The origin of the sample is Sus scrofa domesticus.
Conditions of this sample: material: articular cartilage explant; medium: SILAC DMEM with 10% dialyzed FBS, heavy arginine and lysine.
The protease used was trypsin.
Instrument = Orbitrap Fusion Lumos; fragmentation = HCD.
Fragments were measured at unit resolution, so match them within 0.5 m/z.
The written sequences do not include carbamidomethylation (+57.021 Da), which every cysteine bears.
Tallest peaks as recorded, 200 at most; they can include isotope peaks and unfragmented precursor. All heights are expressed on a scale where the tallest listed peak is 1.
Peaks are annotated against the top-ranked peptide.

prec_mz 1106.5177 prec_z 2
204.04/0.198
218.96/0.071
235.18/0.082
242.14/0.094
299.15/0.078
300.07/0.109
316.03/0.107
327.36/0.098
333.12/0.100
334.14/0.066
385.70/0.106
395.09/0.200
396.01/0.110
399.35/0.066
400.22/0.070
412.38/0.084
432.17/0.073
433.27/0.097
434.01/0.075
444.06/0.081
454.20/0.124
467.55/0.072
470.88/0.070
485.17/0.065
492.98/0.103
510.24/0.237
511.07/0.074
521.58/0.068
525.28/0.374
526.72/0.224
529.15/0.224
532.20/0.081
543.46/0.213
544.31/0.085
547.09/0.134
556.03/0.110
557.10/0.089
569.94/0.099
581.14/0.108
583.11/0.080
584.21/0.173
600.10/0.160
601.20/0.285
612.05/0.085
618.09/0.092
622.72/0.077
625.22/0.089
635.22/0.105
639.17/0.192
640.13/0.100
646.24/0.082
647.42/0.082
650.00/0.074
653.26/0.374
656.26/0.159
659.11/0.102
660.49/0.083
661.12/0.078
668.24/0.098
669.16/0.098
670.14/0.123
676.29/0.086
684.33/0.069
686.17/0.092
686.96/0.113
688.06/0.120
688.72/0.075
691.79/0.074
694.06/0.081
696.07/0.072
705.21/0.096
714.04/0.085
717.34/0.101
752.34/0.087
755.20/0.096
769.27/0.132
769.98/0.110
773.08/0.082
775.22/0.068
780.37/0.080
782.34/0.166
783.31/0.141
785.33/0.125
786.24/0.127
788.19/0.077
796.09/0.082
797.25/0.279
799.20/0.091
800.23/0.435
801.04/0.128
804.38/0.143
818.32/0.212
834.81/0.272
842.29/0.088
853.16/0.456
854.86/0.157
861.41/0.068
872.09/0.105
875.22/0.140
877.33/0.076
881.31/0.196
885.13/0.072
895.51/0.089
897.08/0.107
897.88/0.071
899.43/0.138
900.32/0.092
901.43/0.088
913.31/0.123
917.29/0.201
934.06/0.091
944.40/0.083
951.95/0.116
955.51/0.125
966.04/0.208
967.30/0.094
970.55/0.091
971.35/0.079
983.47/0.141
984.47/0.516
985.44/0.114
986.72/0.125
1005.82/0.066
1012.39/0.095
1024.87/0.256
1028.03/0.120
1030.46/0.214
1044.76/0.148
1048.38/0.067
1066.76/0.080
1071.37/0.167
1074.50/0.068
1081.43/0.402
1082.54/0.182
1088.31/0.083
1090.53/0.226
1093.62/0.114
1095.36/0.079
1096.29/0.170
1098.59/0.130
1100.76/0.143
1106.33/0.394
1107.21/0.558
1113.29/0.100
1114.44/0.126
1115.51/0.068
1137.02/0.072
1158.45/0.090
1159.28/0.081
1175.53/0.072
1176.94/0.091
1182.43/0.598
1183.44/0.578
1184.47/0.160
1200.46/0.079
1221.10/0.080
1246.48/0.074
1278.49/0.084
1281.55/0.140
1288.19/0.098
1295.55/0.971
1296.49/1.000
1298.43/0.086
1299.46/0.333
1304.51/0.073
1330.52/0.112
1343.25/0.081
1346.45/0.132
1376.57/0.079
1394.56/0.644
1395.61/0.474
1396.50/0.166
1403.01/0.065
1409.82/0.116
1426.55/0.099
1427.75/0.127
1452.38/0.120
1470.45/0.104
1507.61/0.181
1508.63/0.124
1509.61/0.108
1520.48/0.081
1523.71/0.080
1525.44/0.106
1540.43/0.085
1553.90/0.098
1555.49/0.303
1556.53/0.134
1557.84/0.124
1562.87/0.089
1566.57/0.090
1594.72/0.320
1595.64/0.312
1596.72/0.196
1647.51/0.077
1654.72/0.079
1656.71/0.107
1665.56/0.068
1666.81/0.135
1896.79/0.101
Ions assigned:
y3 395.09
b5 432.17
y4 510.24
y4+i 511.07
b6-18 529.15
b6 547.09
b7-18 600.10
b7 618.09
y5 639.17
y5+i 640.13
b8-17 688.06
y12-18^2 688.72
b8 705.21
y6 752.34
b9-18 800.23
b9-18+i 801.04
b9 818.32
y7 853.16
b10 917.29
y18^2 1005.82
b11-18 1012.39
b11 1030.46
y9 1081.43
y9+i 1082.54
b12-17 1114.44
b12-17+i 1115.51
y10 1182.43
b13 1246.48
y11-17 1278.49
y11 1295.55
y12-18 1376.57
y12 1394.56
y12+i 1395.61
y13 1507.61
y13+i 1508.63
y14 1594.72
y14+i 1595.64
Assignment: GGSDN[Deamidated]DASLVITDLTLEDYGR
Chance of being right: 0.90
PTMs: deamidation on N5 | Explained intensity: 28% | Bond coverage: 15 of 20 | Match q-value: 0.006 | Taxon: Sus scrofa | Observed mass: 2211.021 Da